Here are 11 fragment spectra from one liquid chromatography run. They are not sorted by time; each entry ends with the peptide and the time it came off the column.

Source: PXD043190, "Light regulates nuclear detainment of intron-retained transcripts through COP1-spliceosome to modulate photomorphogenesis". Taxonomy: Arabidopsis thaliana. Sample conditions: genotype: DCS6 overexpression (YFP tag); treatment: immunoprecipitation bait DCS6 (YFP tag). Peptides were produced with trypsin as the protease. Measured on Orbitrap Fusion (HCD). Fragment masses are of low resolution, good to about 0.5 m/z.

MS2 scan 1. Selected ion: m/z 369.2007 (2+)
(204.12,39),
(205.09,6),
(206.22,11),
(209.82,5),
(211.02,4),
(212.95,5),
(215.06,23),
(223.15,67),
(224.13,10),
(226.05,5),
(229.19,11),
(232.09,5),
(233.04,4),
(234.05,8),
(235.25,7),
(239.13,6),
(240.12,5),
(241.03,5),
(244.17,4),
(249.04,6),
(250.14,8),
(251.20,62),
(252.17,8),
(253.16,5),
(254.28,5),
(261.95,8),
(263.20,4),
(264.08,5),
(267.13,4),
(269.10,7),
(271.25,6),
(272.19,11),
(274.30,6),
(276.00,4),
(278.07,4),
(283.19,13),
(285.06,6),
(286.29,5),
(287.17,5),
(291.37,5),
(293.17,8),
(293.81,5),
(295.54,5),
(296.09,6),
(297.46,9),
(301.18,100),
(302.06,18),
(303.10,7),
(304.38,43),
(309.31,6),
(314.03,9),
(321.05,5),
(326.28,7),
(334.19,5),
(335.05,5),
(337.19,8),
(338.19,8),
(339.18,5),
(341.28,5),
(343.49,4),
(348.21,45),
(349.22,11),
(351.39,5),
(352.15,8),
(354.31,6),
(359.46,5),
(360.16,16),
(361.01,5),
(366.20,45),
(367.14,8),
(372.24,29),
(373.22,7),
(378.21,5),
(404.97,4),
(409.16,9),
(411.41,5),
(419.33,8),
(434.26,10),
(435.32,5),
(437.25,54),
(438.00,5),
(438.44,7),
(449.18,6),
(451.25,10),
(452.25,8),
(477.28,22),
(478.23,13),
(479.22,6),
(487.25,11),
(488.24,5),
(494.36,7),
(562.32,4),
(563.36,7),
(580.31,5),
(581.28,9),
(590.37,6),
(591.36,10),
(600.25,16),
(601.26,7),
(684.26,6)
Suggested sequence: HLDAPGK - 99%
Matched peaks: 301.18 -> y3, 223.15 -> a2, 251.20 -> b2, 437.25 -> b4, 348.21 -> b3-H2O, 366.20 -> b3, 204.12 -> y2, 372.24 -> y4, 360.16 -> p-H2O++, 600.25 -> y6, 283.19 -> y3-H2O, 487.25 -> y5, 591.36 -> b6, 367.14 -> b3 isotope, 601.26 -> y6 isotope, 373.22 -> y4 isotope, 488.24 -> y5 isotope
Retention time: 17.8 min

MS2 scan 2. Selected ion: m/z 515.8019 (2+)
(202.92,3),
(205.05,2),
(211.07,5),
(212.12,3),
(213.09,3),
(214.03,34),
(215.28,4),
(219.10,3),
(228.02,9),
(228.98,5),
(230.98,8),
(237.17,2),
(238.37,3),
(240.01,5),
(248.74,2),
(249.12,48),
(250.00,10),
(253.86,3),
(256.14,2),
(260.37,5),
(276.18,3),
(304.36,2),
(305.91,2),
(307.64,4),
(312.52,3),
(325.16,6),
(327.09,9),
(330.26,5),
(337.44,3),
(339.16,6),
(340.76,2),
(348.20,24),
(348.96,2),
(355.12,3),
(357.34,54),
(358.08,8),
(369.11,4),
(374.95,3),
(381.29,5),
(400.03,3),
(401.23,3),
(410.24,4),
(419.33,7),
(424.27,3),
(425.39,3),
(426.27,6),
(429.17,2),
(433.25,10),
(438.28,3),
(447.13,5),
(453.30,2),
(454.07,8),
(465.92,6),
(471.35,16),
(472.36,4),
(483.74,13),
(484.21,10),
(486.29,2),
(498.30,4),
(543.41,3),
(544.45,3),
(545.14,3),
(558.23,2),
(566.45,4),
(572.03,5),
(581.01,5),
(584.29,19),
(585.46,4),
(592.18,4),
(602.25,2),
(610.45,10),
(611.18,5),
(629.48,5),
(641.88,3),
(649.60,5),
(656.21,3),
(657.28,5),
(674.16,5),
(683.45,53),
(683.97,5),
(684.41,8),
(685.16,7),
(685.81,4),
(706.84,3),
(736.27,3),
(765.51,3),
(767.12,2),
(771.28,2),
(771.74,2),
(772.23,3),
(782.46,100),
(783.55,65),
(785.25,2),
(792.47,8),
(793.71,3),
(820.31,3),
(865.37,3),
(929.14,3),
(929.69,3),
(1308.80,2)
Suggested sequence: TM[Oxidation]VVLNPLK - 99%
Matched peaks: 782.46 -> y7, 783.55 -> y7 isotope, 357.34 -> y3, 683.45 -> y6, 249.12 -> b2, 348.20 -> b3, 584.29 -> y5, 471.35 -> y4, 330.26 -> b3-H2O, 260.37 -> y2, 657.28 -> b6-NH3, 472.36 -> y4 isotope, 585.46 -> y5 isotope, 765.51 -> y7-NH3, 429.17 -> b4-H2O
Retention time: 47.4 min

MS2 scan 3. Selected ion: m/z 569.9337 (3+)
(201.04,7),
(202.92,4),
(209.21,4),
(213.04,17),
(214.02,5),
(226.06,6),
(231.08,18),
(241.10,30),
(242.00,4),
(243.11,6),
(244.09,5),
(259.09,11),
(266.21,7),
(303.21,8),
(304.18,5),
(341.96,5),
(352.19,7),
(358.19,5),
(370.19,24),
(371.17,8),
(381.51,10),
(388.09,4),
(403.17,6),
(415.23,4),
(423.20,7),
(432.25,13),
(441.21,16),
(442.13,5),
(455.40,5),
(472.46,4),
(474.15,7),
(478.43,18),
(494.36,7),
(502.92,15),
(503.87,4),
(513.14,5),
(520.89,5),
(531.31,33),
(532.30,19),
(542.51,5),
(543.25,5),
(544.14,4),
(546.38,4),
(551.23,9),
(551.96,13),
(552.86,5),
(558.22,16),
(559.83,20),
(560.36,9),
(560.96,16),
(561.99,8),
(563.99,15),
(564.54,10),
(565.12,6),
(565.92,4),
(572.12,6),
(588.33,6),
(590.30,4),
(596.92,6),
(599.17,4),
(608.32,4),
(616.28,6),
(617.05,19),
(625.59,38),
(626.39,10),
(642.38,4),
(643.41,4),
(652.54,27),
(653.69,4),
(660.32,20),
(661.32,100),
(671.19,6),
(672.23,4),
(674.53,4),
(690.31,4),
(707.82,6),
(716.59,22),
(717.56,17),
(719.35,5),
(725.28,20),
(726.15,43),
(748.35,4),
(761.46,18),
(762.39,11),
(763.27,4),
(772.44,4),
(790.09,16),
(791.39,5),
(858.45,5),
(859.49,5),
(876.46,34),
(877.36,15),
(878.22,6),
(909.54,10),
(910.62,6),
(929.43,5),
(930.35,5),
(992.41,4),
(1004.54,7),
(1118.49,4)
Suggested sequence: EEEAMNKDTEVERK - 99%
Matched peaks: 661.32 -> y11++, 625.59 -> y10++, 876.46 -> y7, 531.31 -> y4, 241.10 -> b2-H2O, 370.19 -> b3-H2O, 660.32 -> y5, 725.28 -> y12++, 559.83 -> y9++, 231.08 -> a2, 761.46 -> y6, 441.21 -> b4-H2O or y11+++, 790.09 -> y13++, 563.99 -> p-H2O+++, 877.36 -> y7 isotope, 502.92 -> y8++, 432.25 -> y3, 762.39 -> y6 isotope, 259.09 -> b2, 381.51 -> y6++, 371.17 -> b3-H2O isotope, 303.21 -> y2, 1004.54 -> y8, 590.30 -> b5, 1118.49 -> y9, 388.09 -> b3, 642.38 -> y5-H2O
Retention time: 21.3 min

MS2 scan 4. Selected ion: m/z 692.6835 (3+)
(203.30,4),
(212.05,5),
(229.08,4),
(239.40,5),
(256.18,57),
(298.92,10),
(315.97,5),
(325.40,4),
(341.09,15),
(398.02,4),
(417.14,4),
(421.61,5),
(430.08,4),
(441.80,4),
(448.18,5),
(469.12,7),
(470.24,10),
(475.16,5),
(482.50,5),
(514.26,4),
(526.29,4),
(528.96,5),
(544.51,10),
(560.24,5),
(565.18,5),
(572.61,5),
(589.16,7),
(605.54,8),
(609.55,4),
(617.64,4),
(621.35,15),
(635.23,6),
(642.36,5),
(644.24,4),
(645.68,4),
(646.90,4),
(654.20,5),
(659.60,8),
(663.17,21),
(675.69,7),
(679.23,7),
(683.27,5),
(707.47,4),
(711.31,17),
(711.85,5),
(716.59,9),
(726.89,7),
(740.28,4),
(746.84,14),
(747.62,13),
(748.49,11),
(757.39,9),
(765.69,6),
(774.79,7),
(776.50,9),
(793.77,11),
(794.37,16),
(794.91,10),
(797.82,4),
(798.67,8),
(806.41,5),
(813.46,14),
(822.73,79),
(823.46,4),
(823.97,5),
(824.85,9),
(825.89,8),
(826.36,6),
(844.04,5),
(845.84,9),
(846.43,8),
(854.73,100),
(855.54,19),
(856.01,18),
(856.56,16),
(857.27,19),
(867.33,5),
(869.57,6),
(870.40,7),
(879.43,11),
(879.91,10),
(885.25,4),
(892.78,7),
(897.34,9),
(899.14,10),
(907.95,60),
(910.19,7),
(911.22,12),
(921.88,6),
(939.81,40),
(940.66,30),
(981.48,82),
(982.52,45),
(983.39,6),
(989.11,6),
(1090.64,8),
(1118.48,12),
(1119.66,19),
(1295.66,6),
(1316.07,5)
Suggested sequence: VVGIGGTAGM[Oxidation]VHPSTGYMVAR - 99%
Matched peaks: 854.73 -> y17++, 981.48 -> y9, 256.18 -> b3, 982.52 -> y9 isotope, 939.81 -> y19++, 711.31 -> y13++, 621.35 -> y5-H2O, 746.84 -> y14++, 911.22 -> y18++, 1118.48 -> y10, 989.11 -> y20++, 609.55 -> y11++
Retention time: 47.1 min

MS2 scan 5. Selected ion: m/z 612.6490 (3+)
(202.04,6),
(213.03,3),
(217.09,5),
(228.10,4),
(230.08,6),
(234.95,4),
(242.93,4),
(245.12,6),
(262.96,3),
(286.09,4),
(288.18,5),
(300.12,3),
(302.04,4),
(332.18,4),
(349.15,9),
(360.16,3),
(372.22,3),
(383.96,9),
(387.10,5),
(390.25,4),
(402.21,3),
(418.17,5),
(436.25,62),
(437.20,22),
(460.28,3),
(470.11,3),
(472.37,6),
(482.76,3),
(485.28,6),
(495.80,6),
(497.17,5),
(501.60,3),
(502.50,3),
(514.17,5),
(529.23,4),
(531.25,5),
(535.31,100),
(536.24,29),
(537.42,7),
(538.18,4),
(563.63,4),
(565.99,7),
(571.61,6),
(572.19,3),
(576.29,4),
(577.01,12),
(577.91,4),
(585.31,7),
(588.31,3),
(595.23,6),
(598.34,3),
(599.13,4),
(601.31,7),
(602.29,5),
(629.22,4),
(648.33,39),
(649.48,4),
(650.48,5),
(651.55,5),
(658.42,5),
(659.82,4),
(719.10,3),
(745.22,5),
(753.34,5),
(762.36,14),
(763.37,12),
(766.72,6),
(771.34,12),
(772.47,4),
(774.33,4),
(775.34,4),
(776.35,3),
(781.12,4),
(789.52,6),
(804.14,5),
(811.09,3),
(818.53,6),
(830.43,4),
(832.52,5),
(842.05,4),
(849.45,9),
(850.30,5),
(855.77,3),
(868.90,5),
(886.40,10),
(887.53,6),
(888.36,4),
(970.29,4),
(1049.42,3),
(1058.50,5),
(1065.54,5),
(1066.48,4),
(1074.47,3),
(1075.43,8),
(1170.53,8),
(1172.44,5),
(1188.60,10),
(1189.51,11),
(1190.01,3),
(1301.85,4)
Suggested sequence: TKELEGIDTSNIVSSSR - 99%
Matched peaks: 535.31 -> y5, 436.25 -> y4, 648.33 -> y6, 536.24 -> y5 isotope, 437.20 -> y4 isotope, 762.36 -> y7, 771.34 -> b7, 1188.60 -> b11, 886.40 -> b8, 849.45 -> y8, 349.15 -> y3, 601.31 -> b5, 230.08 -> b2, 245.12 -> y2-NH3, 887.53 -> b8 isotope, 658.42 -> b6, 418.17 -> y4-H2O, 850.30 -> y8 isotope, 1065.54 -> y10, 649.48 -> y6 isotope, 332.18 -> y3-NH3, 1066.48 -> y10 isotope, 772.47 -> b7 isotope, 1074.47 -> b10
Retention time: 44.6 min

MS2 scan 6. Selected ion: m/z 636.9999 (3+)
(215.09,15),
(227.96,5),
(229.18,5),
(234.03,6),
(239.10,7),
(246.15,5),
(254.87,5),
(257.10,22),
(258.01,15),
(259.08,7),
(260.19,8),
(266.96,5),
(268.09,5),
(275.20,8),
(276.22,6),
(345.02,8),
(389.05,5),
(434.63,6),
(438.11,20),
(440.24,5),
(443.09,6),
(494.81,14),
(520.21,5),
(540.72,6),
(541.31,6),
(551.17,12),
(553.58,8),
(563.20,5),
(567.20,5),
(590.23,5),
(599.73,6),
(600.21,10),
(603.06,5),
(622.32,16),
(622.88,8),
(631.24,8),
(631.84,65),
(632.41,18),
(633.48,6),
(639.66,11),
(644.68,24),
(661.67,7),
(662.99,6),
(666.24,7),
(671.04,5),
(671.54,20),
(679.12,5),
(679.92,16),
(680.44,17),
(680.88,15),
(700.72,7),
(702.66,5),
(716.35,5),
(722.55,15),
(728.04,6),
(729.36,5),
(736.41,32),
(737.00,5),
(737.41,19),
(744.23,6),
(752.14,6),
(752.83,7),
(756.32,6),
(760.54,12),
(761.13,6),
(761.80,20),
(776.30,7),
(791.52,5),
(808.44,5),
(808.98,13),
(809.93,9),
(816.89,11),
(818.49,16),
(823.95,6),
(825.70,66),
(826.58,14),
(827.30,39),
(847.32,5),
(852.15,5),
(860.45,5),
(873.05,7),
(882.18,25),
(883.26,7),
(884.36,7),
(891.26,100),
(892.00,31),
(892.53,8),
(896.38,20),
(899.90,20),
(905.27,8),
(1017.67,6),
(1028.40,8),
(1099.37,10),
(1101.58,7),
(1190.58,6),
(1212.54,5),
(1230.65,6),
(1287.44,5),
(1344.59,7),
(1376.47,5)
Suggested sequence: KMEVTRDQLADALYQK - 99%
Matched peaks: 891.26 -> y15++, 825.70 -> y14++, 736.41 -> b13++, 882.18 -> b15++ or y15-H2O++, 644.68 -> b11++, 257.10 -> y2-H2O, 438.11 -> y3, 622.32 -> y5, 679.92 -> b12++, 494.81 -> b8++, 808.98 -> b14-H2O++, 551.17 -> y4 or b9++, 816.89 -> y14-NH3++ or y14-H2O++, 631.24 -> p-H2O+++, 275.20 -> y2, 260.19 -> b2, 1101.58 -> b9, 860.45 -> b7, 389.05 -> b3, 808.44 -> y7
Retention time: 45.7 min

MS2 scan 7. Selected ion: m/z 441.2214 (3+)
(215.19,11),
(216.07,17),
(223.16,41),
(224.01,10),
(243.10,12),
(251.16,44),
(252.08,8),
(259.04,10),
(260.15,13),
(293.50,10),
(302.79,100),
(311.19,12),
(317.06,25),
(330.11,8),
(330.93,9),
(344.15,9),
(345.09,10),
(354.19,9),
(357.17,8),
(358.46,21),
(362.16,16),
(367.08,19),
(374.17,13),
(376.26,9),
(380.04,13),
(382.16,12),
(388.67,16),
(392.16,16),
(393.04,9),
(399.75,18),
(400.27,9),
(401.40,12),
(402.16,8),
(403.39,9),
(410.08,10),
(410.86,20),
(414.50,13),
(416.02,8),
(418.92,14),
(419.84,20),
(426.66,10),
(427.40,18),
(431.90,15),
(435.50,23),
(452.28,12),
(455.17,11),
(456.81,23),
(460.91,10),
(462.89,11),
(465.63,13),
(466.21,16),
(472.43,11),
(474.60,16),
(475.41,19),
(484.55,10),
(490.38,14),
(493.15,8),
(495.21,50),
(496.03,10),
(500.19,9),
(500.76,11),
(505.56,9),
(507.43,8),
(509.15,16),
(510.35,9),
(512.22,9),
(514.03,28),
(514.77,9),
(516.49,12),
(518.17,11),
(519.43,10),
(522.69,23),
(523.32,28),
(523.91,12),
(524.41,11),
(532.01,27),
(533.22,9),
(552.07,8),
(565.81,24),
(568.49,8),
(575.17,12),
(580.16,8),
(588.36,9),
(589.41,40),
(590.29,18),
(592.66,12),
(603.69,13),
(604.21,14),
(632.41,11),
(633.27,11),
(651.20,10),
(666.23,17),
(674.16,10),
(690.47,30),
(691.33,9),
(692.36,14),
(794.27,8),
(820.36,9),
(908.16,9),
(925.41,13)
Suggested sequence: HLEDHTSQNLK - 99%
Matched peaks: 495.21 -> b4, 251.16 -> b2, 223.16 -> a2, 589.41 -> y5, 690.47 -> y6, 532.01 -> b9++, 410.86 -> b7++, 590.29 -> y5 isotope, 260.15 -> y2, 414.50 -> y7++, 374.17 -> y3, 632.41 -> b5, 496.03 -> b4 isotope, 588.36 -> b10++, 820.36 -> b7, 691.33 -> y6 isotope
Retention time: 19.5 min

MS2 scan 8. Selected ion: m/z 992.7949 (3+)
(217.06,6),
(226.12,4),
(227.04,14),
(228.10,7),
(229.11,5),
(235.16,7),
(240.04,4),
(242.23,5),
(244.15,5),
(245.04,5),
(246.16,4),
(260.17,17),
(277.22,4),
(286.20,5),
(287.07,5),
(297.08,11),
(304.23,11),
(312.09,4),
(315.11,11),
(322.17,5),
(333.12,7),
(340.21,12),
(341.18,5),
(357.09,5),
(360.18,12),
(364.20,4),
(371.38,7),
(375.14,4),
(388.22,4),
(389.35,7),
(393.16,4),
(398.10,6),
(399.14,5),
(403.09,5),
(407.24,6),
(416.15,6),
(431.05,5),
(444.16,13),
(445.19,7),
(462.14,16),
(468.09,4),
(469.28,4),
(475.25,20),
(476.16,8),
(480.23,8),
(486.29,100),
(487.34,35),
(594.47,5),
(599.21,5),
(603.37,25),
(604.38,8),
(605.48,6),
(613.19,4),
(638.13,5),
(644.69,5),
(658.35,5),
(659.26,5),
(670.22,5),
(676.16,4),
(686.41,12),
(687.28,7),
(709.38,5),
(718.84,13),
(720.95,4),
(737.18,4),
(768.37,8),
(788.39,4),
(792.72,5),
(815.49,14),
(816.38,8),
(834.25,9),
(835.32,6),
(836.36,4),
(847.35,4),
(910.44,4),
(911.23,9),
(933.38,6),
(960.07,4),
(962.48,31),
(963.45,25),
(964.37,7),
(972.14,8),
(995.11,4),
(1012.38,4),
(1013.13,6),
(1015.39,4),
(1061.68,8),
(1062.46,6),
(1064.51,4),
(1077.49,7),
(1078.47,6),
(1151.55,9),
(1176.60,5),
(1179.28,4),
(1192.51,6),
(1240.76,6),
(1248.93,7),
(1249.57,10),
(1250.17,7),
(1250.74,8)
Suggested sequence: SASSM[Oxidation]PVYDKPVYDDEDVFESIPELK - 99%
Matched peaks: 486.29 -> y4, 487.34 -> y4 isotope, 962.48 -> y8, 260.17 -> y2, 462.14 -> b5-H2O, 815.49 -> y7, 686.41 -> y6, 315.11 -> b4-H2O, 1249.57 -> y21++, 911.23 -> y23+++, 1061.68 -> y9, 816.38 -> y7 isotope, 480.23 -> b5, 687.28 -> y6 isotope, 333.12 -> b4, 1176.60 -> y10, 242.23 -> y2-H2O, 469.28 -> y4-NH3, 1064.51 -> b10-H2O
Retention time: 68.2 min

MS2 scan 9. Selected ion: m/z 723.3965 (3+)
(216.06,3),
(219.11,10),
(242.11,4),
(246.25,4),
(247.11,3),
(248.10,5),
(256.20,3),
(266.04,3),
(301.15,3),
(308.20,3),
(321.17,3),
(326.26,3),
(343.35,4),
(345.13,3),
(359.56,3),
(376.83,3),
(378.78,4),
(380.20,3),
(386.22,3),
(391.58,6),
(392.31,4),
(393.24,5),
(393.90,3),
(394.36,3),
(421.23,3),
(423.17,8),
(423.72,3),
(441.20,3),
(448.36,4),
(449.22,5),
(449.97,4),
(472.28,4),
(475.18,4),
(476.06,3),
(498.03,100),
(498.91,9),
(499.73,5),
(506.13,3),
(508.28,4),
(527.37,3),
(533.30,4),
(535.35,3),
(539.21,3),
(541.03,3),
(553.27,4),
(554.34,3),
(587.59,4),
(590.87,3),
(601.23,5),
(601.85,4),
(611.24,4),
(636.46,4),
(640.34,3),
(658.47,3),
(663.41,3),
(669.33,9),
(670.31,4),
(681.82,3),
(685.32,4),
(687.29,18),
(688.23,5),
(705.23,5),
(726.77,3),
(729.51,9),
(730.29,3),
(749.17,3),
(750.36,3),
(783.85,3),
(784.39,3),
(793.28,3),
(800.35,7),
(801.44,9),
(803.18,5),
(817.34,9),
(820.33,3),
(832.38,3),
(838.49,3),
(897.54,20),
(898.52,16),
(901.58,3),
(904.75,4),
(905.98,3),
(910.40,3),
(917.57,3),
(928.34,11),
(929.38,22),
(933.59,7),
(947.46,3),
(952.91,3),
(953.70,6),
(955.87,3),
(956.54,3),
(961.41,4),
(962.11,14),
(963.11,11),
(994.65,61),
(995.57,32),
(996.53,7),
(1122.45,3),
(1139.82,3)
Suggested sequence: VFPPLDYTLQPPAQELIAR - 99%
Matched peaks: 498.03 -> y9++, 994.65 -> y9, 995.57 -> y9 isotope, 897.54 -> y8, 219.11 -> a2, 729.51 -> y6, 669.33 -> b6, 423.17 -> b4-H2O, 933.59 -> b8, 246.25 -> y2, 670.31 -> b6 isotope, 472.28 -> y4, 441.20 -> b4, 832.38 -> b7
Retention time: 77.2 min

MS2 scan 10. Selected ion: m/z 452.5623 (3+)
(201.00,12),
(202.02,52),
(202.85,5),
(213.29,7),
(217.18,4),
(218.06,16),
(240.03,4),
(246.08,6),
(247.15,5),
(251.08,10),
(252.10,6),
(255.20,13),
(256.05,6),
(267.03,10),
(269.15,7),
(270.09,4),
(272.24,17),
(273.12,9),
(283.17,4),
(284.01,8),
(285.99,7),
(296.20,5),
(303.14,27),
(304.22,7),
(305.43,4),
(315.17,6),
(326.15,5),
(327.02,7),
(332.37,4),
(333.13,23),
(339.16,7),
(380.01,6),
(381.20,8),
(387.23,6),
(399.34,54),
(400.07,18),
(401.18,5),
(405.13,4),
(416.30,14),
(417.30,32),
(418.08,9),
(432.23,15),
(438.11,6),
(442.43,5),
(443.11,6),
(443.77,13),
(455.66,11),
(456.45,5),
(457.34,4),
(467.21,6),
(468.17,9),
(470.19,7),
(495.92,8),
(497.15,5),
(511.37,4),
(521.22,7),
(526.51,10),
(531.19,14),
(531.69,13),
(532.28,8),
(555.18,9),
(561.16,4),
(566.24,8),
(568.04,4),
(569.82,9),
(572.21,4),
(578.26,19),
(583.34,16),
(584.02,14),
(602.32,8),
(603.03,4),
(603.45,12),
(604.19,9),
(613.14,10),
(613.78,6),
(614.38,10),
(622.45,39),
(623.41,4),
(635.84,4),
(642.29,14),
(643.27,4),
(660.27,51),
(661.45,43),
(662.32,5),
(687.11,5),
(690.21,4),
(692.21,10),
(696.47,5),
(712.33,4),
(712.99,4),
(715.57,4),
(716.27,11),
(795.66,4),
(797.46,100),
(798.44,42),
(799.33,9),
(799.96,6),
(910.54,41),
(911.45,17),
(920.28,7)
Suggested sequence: LSNMLHEVEQR - 99%
Matched peaks: 797.46 -> y6, 399.34 -> y6++, 660.27 -> y5, 798.44 -> y6 isotope, 910.54 -> y7, 303.14 -> y2, 578.26 -> y9++, 911.45 -> y7 isotope, 432.23 -> y3, 531.19 -> y4, 201.00 -> b2, 455.66 -> y7++, 315.17 -> b3, 696.47 -> b6
Retention time: 38.9 min

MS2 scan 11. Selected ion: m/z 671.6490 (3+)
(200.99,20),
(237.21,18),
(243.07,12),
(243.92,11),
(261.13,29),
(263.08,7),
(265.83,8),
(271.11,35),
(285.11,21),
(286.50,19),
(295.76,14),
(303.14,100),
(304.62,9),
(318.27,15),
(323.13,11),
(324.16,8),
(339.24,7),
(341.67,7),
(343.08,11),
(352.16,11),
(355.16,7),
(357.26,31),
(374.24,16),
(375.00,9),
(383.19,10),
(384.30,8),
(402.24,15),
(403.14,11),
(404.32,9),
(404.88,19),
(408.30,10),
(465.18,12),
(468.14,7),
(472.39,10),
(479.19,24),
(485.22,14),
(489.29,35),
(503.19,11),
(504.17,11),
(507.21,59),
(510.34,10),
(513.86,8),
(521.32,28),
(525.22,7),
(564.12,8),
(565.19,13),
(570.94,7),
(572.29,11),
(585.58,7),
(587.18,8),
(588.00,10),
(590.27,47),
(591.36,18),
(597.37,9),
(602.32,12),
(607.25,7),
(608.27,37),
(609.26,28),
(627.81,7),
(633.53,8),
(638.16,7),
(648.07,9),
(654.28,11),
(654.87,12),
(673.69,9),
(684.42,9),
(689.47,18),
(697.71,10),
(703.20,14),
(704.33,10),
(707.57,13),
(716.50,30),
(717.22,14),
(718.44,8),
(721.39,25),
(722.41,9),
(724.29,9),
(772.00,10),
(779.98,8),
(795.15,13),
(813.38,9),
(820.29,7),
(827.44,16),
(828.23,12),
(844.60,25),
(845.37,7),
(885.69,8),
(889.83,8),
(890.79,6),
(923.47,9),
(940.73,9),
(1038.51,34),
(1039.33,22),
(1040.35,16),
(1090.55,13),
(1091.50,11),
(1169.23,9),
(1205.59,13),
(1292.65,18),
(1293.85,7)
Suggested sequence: HGAGPTSLSDDMQNLDINK - 99%
Matched peaks: 590.27 -> b7-H2O, 608.27 -> b7, 489.29 -> y4, 1038.51 -> b11, 357.26 -> y3-NH3, 716.50 -> y6, 261.13 -> y2, 521.32 -> b6, 844.60 -> y7, 721.39 -> b8, 1039.33 -> b11 isotope, 404.88 -> b9++, 1292.65 -> y11, 591.36 -> b7-H2O isotope, 827.44 -> y7-NH3, 374.24 -> y3, 402.24 -> b5-H2O, 1090.55 -> y9, 1205.59 -> y10, 602.32 -> y5, 1091.50 -> y9 isotope, 323.13 -> b4, 722.41 -> b8 isotope, 923.47 -> b10, 820.29 -> b16++, 1293.85 -> y11 isotope, 585.58 -> b12++
Retention time: 50.9 min